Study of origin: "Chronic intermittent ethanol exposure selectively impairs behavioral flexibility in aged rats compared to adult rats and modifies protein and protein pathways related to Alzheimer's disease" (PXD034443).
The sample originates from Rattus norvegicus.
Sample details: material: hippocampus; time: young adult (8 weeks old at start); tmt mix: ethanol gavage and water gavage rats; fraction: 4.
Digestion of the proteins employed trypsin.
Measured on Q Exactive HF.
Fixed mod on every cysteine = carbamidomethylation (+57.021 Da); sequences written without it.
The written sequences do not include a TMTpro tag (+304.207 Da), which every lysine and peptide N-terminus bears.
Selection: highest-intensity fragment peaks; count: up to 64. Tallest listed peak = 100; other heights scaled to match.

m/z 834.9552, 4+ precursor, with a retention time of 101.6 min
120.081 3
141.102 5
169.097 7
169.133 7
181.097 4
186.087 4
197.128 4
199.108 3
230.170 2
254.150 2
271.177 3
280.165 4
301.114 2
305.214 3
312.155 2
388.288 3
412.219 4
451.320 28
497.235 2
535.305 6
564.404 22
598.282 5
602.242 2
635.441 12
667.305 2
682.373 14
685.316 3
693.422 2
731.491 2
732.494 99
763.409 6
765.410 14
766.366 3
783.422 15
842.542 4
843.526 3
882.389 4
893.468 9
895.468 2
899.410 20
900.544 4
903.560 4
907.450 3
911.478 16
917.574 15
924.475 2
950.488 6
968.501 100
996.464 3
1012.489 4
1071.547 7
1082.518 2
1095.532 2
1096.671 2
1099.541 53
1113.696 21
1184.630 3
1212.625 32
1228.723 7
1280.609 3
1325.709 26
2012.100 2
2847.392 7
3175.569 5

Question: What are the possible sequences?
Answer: TEFTQGMILPTVNGESVDPVGQPALK (99%)

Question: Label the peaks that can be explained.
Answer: 120.08 is Imm-F | 141.10 is int. PA-28 | 169.10 is int. PA | 169.13 is int. PV-28 | 181.10 is int. PT-18 | 186.09 is int. QG | 197.13 is int. PV | 199.11 is int. PT | 254.15 is int. PVG | 301.11 is int. NGE | 305.21 is cleaved tag | 312.16 is int. VDP | 412.22 is int. PTVN | 451.32 is y1 | 535.31 is b2 | 564.40 is y2 | 598.28 is int. PTVNGE | 635.44 is y3 | 682.37 is b3 | 732.49 is y4 | 765.41 is b4-18 | 783.42 is b4 | 843.53 is y5-17 | 893.47 is b5-18 | 900.54 is y6-17 | 911.48 is b5 | 917.57 is y6 | 950.49 is b6-18 | 968.50 is b6 | 1071.55 is a7 | 1082.52 is b7-17 | 1096.67 is y8-17 | 1099.54 is b7 | 1113.70 is y8 | 1184.63 is a8 | 1212.63 is b8 | 1228.72 is y9 | 1325.71 is b9 | 2012.10 is y17